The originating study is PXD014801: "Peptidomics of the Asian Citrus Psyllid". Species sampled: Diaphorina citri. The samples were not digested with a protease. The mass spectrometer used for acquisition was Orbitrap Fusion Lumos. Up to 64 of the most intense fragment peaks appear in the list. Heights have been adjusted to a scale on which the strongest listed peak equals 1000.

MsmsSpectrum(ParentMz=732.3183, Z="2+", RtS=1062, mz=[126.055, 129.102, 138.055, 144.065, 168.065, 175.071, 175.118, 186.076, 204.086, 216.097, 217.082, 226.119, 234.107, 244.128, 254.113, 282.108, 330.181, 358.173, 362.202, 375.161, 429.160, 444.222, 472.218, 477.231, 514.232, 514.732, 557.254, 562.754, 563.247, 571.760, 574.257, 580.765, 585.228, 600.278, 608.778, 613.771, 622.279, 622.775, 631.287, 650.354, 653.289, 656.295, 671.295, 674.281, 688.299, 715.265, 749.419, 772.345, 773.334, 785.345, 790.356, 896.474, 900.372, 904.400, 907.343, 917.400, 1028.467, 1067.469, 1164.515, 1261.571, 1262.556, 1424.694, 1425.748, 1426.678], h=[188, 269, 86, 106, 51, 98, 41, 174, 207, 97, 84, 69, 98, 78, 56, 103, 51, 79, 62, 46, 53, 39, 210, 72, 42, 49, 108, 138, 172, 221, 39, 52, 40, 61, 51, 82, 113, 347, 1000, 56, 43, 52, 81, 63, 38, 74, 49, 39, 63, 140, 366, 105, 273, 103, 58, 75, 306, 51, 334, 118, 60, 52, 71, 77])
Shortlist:
1. DSPPYNPSEDKNT: confident, 99%
Modified residues: none | Calculated monoisotopic mass: 1462.6212 Da | Mass error: +0.6 ppm | Explained intensity: 50% | Observed mass: 1462.622 Da | Residues the ladder does not order: D1-S2, P7-E9, N12-T13
Peaks accounted for:
m/z 175.071: a2
m/z 216.097: y2-H2O
m/z 217.082: y2-NH3
m/z 234.107: y2
m/z 244.128: int DK
m/z 282.108: b3-H2O
m/z 358.173: int PPY
m/z 362.202: y3
m/z 429.160: int PSED
m/z 472.218: int PPYN
m/z 477.231: y4
m/z 557.254: int PSEDK
m/z 622.279: y11-H2O 2+
m/z 622.775: y11-NH3 2+
m/z 631.287: y11 2+
m/z 671.295: int PSEDKN
m/z 674.281: b6
m/z 772.345: y7-H2O
m/z 773.334: y7-NH3
m/z 790.356: y7
m/z 904.400: y8
m/z 1067.469: y9
m/z 1164.515: y10
m/z 1261.571: y11